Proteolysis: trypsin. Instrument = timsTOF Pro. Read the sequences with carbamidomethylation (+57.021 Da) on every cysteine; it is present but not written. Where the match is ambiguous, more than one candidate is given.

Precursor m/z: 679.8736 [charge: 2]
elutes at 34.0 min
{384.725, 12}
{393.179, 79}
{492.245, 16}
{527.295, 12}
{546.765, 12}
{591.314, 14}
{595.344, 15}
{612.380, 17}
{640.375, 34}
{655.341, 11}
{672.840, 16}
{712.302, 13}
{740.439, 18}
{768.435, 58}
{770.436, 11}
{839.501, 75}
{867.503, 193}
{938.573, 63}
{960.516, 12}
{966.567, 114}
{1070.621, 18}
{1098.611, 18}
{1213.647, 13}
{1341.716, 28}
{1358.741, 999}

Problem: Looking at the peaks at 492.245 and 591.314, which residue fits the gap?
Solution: The step is 99.069; valine (V) has residue mass 99.068 and matches it.

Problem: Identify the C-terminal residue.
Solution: Lysine, K.

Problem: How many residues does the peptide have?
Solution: 11 residues long.

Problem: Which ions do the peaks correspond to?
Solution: 393.179 y3 +MDK | 492.245 y4 +V | 591.314 y5 +V | 960.516 y8 +QLQ | 527.295 b4 | 640.375 b5 +L | 768.435 b6 +Q | 384.725 b6 2+ | 867.503 b7 +V | 966.567 b8 +V | 612.380 a5 | 740.439 a6 | 938.573 a8 | 1358.741 precursor

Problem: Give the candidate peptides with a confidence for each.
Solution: IREQLQVVMDK - secure